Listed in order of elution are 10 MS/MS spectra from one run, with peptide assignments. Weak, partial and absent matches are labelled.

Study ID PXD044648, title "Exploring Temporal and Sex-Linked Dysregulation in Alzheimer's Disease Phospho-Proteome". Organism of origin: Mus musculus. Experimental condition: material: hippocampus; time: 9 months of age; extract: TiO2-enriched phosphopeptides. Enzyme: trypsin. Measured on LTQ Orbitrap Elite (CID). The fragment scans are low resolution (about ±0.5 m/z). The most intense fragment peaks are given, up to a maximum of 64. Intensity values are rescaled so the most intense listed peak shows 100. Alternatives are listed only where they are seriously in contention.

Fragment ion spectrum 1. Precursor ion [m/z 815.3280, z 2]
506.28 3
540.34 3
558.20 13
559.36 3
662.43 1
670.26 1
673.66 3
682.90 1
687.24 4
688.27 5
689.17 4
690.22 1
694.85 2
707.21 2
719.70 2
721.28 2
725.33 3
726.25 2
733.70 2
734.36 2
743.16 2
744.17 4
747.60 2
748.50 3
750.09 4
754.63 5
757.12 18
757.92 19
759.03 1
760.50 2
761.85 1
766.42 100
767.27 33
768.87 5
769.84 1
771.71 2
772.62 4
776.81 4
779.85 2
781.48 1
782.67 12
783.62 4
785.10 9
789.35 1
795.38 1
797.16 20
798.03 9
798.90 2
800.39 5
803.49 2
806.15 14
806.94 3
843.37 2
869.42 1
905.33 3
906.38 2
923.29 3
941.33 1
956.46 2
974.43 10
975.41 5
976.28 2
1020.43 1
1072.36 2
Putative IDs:
1) SSGGREDSES[Phospho]PGTQR, 0.90
Modified residues: phosphorylation on S10
Formula: C58H97N22O31P
Mass error: -0.8 ppm
From protein: Jupiter microtubule associated homolog 1 (Jpt1, P97825)
Annotated peaks:
558.20: y(5)+
725.33: y(6)+
905.33: b(9)+
1072.36: b(10)+
707.21: y(6)-H2O+
843.37: y(8)-H3PO4+
923.29: y(8)-H2O+
974.43: b(10)-H3PO4+
766.42: precursor-H3PO4++
806.15: precursor-H2O++
559.36: y(5)+ 13C
906.38: b(9)+ 13C
975.41: b(10)-H3PO4+ 13C

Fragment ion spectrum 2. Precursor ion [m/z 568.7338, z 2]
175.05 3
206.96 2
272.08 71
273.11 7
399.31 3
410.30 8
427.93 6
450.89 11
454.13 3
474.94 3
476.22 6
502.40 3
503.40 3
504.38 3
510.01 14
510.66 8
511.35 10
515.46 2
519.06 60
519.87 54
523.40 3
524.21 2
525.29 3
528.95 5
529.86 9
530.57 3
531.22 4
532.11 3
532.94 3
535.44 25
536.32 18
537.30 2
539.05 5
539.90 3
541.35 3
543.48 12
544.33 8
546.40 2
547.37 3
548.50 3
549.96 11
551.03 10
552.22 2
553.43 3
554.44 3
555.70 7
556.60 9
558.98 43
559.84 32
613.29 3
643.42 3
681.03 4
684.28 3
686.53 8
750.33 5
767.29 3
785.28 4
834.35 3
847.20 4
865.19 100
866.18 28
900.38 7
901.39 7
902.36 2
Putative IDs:
1) SPS[Phospho]PTAEDPR, 0.90
2) S[Phospho]PSPTAEDPR, 0.05
Localization is not certain.
Modified residues: phosphorylation on S3
Formula: C43H70N13O21P
Mass error: -1.4 ppm
From protein: Metastasis-associated protein MTA3 (Mta3, Q924K8)
Annotated peaks, assuming the first:
175.05: y(1)+
272.08: y(2)+
785.28: y(7)+
549.96: b(5)+
750.33: b(7)+
865.19: b(8)+
847.20: b(8)-H2O+
866.18: b(8)+ 13C

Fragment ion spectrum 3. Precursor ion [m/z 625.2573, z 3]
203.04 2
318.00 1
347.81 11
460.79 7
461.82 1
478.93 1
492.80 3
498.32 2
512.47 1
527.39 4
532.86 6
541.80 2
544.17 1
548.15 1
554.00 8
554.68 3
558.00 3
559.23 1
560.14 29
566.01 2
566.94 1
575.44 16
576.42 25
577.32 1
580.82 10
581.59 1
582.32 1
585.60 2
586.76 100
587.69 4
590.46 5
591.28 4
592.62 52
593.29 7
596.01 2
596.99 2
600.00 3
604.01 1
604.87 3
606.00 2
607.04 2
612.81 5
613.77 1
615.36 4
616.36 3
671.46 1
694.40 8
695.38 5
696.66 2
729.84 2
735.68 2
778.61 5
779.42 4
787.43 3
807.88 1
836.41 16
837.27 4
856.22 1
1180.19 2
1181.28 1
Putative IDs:
1) SDDS[Phospho]KSSS[Phospho]PEPVTHLK, 0.65
2) SDDS[Phospho]KSS[Phospho]SPEPVTHLK, 0.10
3) SDDSKS[Phospho]SS[Phospho]PEPVTHLK, 0.10
4) SDDS[Phospho]KS[Phospho]SSPEPVTHLK, 0.05
Localization is not certain.
From protein: Rho GTPase-activating protein 1 (Arhgap1, Q5FWK3)
Annotated peaks, assuming the first:
694.40: y(6)+
347.81: y(6)++
460.79: y(8)++
836.41: y(14)++
558.00: y(14)+++
203.04: b(2)+
1180.19: b(10)+
856.22: b(8)-H3PO4+
592.62: precursor-H3PO4+++
1181.28: b(10)+ 13C

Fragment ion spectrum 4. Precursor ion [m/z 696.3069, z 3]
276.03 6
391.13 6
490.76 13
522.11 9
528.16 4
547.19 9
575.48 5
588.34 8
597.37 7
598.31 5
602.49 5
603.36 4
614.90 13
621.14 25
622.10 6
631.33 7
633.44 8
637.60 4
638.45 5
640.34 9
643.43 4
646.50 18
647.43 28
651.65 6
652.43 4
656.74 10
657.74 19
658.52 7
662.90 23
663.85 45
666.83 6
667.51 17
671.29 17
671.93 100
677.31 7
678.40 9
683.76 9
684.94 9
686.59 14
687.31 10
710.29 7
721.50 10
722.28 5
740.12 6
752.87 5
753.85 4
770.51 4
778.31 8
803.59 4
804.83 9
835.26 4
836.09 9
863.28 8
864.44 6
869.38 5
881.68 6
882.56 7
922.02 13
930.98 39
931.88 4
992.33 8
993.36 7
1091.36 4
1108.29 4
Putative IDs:
1) IIPQEELNS[Phospho]PTS[Phospho]APSSEK, 0.65
2) IIPQEELNS[Phospho]PT[Phospho]SAPSSEK, 0.10
3) IIPQEELNS[Phospho]PTSAPS[Phospho]SEK, 0.10
4) IIPQEELNS[Phospho]PTSAPSS[Phospho]EK, 0.05
Localization is not certain.
Annotated peaks, assuming the first:
276.03: y(2)+
547.19: y(5)+
930.98: y(16)++
710.29: b(6)+
863.28: b(15)++
687.31: y(7)-H3PO4+
869.38: y(8)-NH3+
640.34: y(12)-H3PO4++
686.59: b(12)-H3PO4++
770.51: b(14)-H3PO4++
922.02: b(17)-H3PO4++ or y(16)-H2O++
663.85: precursor-H3PO4+++

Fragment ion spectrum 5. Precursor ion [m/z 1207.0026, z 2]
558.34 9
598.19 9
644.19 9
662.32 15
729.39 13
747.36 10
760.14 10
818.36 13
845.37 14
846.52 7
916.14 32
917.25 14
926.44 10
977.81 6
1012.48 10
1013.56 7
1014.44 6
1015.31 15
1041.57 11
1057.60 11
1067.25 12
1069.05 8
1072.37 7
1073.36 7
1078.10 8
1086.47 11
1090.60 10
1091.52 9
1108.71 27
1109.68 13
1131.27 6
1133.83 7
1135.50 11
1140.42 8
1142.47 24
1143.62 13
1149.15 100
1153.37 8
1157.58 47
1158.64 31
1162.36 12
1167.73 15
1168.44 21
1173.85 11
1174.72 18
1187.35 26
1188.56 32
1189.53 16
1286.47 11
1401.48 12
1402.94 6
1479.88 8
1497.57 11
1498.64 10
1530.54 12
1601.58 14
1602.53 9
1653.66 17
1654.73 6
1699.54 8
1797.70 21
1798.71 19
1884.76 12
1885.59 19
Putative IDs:
1) EEQAASPVAEDVGDVGVSS[Phospho]DDEK, 0.50
2) EEQAASPVAEDVGDVGVS[Phospho]SDDEK, 0.50
Localization is not certain.
From protein: Phosphatidate phosphatase LPIN2 (Lpin2, Q99PI5)
Annotated peaks, assuming the first:
760.14: y(6)+
916.14: y(8)+
1015.31: y(9)+
1187.35: y(11)+
1286.47: y(12)+
644.19: y(12)++
1401.48: y(13)+
1530.54: y(14)+
1601.58: y(15)+
1797.70: y(17)+
1884.76: y(18)+
1078.10: y(21)++
1142.47: y(22)++
1012.48: b(10)+
1497.57: b(15)+
1653.66: b(17)+
662.32: y(6)-H3PO4+
818.36: y(8)-H3PO4+
1188.56: y(12)-H3PO4+
1699.54: y(17)-H3PO4+
1069.05: y(21)-H2O++
598.19: b(6)-H2O+
1157.58: precursor-H3PO4++
1013.56: b(10)+ 13C
1189.53: y(12)-H3PO4+ 13C
1498.64: b(15)+ 13C
1602.53: y(15)+ 13C
1654.73: b(17)+ 13C
1798.71: y(17)+ 13C

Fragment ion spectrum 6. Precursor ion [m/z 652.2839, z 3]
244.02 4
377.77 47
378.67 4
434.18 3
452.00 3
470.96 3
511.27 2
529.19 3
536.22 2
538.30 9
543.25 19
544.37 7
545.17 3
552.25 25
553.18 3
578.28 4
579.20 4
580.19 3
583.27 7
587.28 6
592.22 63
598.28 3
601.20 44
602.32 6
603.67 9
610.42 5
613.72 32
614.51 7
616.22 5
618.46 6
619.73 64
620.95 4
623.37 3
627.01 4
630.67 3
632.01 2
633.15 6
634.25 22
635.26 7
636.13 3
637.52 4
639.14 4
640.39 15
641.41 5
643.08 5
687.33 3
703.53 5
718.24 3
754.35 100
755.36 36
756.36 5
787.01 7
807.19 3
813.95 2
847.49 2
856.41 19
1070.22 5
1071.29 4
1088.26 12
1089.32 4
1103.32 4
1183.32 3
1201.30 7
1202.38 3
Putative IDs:
1) S[Phospho]GSAS[Phospho]PAPGDTLPWNLPK, 0.45
2) SGS[Phospho]AS[Phospho]PAPGDTLPWNLPK, 0.40
Localization is not certain.
Annotated peaks, assuming the first:
244.02: y(2)+
754.35: y(6)+
377.77: y(6)++
703.53: y(13)++
718.24: b(7)+
1088.26: b(11)+
1201.30: b(12)+
601.20: b(12)++
856.41: b(16)++
452.00: b(5)-H3PO4+
1103.32: b(12)-H3PO4+
552.25: b(12)-H3PO4++
592.22: b(12)-H2O++
640.39: y(5)-NH3+ or b(13)-H2O++
619.73: precursor-H3PO4+++
755.36: y(6)+ 13C
1089.32: b(11)+ 13C
1202.38: b(12)+ 13C

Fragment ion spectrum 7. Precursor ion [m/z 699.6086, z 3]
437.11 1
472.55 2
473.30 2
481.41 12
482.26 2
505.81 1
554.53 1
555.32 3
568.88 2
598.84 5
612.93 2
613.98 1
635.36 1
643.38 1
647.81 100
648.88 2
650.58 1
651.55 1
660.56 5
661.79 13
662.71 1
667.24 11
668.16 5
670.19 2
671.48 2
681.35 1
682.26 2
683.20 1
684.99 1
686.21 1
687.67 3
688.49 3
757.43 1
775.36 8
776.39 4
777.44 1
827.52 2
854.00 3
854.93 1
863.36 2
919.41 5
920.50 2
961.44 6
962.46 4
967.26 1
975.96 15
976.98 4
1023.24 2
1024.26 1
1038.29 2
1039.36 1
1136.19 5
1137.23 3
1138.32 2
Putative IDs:
1) GTGQS[Phospho]DDS[Phospho]DIWDDTALIK, 0.50
2) GT[Phospho]GQSDDS[Phospho]DIWDDTALIK, 0.25
3) GT[Phospho]GQS[Phospho]DDSDIWDDTALIK, 0.15
Localization is not certain.
From protein: Survival motor neuron protein (Smn1, P97801)
Annotated peaks, assuming the first:
775.36: y(7)+
961.44: y(8)+
481.41: y(8)++
1023.24: b(9)+
1136.19: b(10)+
568.88: b(10)++
661.79: b(11)++
919.41: b(16)++
975.96: b(17)++
1038.29: b(10)-H3PO4+
612.93: b(11)-H3PO4++
667.24: precursor-H3PO4+++
776.39: y(7)+ 13C
962.46: y(8)+ 13C
1024.26: b(9)+ 13C
1039.36: b(10)-H3PO4+ 13C
1137.23: b(10)+ 13C

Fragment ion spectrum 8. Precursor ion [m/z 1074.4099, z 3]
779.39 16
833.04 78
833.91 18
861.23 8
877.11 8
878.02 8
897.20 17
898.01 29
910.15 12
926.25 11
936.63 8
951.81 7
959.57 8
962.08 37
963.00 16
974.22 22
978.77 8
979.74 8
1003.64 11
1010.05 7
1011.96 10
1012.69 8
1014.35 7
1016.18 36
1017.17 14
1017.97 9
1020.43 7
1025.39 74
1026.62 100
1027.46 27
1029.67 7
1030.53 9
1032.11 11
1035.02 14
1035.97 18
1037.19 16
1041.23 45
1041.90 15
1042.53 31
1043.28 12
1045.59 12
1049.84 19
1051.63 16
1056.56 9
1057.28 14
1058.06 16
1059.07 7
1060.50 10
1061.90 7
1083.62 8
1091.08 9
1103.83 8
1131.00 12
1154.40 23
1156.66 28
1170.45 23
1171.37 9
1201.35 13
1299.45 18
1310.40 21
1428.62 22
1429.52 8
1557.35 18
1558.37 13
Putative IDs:
1) TS[Phospho]ESS[Phospho]EEFLEEEPEQGVIDFEDESGDK, 0.25
2) TSES[Phospho]S[Phospho]EEFLEEEPEQGVIDFEDESGDK, 0.25
3) TS[Phospho]ES[Phospho]SEEFLEEEPEQGVIDFEDESGDK, 0.25
Localization is not certain.
Annotated peaks, assuming the first:
926.25: y(8)+
1041.23: y(9)+
1154.40: y(10)+
1310.40: y(12)+
833.04: y(15)++
962.08: y(17)++
1026.62: y(18)++
1156.66: y(20)++
910.15: b(7)+
1057.28: b(8)+
1170.45: b(9)+
1299.45: b(10)+
1557.35: b(12)+
1091.08: b(18)++
1201.35: b(10)-H3PO4+
1025.39: b(17)-H2O++
1171.37: b(9)+ 13C
1558.37: b(12)+ 13C

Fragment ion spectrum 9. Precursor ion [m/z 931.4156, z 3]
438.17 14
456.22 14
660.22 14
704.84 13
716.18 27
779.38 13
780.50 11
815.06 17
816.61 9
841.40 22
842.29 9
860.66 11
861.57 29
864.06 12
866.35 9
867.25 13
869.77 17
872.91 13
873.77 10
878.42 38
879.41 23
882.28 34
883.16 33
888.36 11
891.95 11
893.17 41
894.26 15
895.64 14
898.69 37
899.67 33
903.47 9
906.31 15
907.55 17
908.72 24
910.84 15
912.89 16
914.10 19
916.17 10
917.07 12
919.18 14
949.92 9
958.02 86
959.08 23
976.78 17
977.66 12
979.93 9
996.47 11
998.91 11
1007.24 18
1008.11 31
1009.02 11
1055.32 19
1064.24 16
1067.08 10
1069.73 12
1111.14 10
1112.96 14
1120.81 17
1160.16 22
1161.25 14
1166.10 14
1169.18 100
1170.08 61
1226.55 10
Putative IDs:
1) ENVIPLLVTS[Phospho]NSDQFLTT[Phospho]PDGDEK, 0.40
2) ENVIPLLVTSNS[Phospho]DQFLTT[Phospho]PDGDEK, 0.30
3) ENVIPLLVT[Phospho]SNSDQFLTT[Phospho]PDGDEK, 0.15
Localization is not certain.
From protein: Transmembrane anterior posterior transformation protein 1 (Tapt1, Q4VBD2)
Annotated peaks, assuming the first:
660.22: y(6)+
841.40: y(7)+
1055.32: y(9)+
907.55: y(15)++
958.02: y(16)++
1007.24: y(17)++
1064.24: y(18)++
1169.18: y(20)++
456.22: b(4)+
779.38: b(7)+
878.42: b(8)+
438.17: b(4)-H2O+
898.69: precursor-H3PO4+++
842.29: y(7)+ 13C
879.41: b(8)+ 13C

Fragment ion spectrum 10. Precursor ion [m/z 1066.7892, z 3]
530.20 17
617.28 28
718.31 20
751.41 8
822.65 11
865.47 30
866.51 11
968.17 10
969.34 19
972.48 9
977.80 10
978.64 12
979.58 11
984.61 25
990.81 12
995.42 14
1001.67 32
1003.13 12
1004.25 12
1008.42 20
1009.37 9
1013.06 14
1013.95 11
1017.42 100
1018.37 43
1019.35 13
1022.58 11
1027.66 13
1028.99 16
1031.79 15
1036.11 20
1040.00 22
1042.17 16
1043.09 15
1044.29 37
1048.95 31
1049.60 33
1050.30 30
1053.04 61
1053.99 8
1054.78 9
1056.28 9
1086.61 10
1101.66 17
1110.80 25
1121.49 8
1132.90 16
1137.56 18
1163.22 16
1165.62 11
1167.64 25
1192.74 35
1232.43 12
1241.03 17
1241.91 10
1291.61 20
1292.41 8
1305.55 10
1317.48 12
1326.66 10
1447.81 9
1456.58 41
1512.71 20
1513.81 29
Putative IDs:
1) VYQTS[Phospho]PTDEDEEDDESSAAALFTSELLR, 0.70
2) VYQT[Phospho]SPTDEDEEDDESSAAALFTSELLR, 0.10
3) VYQTSPT[Phospho]DEDEEDDESSAAALFTSELLR, 0.05
Localization is not certain.
From protein: Traf2 and NCK-interacting protein kinase (Tnik, P83510)
Annotated peaks, assuming the first:
530.20: y(4)+
617.28: y(5)+
718.31: y(6)+
865.47: y(7)+
978.64: y(8)+
972.48: b(8)+
1004.25: b(17)++
1040.00: b(18)++
1110.80: b(20)++
1167.64: b(21)++
1241.03: b(22)++
1291.61: b(23)++
1512.71: b(27)++
995.42: b(17)-H2O++
990.81: b(18)-H3PO4++
1049.60: y(9)+ or y(19)++
1456.58: b(26)++ or b(12)-H2O+
866.51: y(7)+ 13C